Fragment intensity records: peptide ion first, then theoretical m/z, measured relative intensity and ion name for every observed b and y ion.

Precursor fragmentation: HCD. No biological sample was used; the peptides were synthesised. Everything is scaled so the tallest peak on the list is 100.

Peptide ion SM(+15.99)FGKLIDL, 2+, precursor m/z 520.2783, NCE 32
(132.102, 70) [y1];
(235.075, 97) [b2];
(247.129, 100) [y2];
(360.213, 5) [y3];
(382.143, 15) [b3];
(439.165, 8) [b4];
(454.731, 8) [b8^2];
(567.260, 13) [b5];
(601.392, 9) [y5];
(658.413, 53) [y6];
(680.344, 46) [b6];
(793.428, 27) [b7];
(805.482, 89) [y7];
(908.455, 27) [b8]

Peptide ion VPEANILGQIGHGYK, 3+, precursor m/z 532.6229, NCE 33
(147.113, 20) [y1];
(197.128, 14) [b2];
(252.632, 3) [y4^2];
(281.143, 2) [y5^2];
(310.176, 7) [y2];
(326.171, 4) [b3];
(337.685, 5) [y6^2];
(367.198, 20) [y3];
(397.208, 3) [b4];
(430.225, 8) [y8^2];
(486.767, 8) [y9^2];
(504.257, 18) [y4];
(511.251, 26) [b5];
(561.278, 51) [y5];
(600.330, 3) [y11^2];
(624.335, 39) [b6];
(635.849, 8) [y12^2];
(674.362, 38) [y6];
(700.370, 8) [y13^2];
(748.896, 12) [y14^2];
(802.421, 8) [y7];
(859.442, 100) [y8];
(922.499, 2) [b9];
(972.526, 45) [y9];
(1085.610, 7) [y10];
(1199.653, 7) [y11];
(1270.690, 4) [y12]

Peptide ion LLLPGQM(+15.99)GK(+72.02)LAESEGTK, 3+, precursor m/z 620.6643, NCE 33
(147.113, 32) [y1];
(227.175, 100) [b2];
(248.160, 14) [y2];
(305.182, 17) [y3];
(340.259, 3) [b3];
(434.225, 7) [y4];
(521.257, 25) [y5]

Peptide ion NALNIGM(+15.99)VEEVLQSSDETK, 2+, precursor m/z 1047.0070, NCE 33
(147.113, 30) [y1];
(186.087, 80) [b2];
(248.160, 34) [y2];
(299.171, 100) [b3];
(413.214, 59) [b4];
(492.230, 17) [y4];
(526.298, 27) [b5];
(579.262, 31) [y5];
(583.320, 9) [b6];
(666.294, 74) [y6];
(794.353, 42) [y7];
(907.437, 72) [y8];
(1006.505, 38) [y9];
(1135.548, 31) [y10];
(1264.590, 51) [y11];
(1363.659, 35) [y12];
(1510.694, 9) [y13];
(1567.716, 39) [y14]

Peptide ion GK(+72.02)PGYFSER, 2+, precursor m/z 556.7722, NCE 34
(175.119, 21) [y1];
(258.145, 16) [b2];
(304.162, 3) [y2];
(355.198, 1) [b3];
(391.194, 3) [y3];
(428.203, 21) [y7^2];
(538.262, 8) [y4];
(701.325, 8) [y5];
(758.347, 17) [y6];
(855.400, 100) [y7]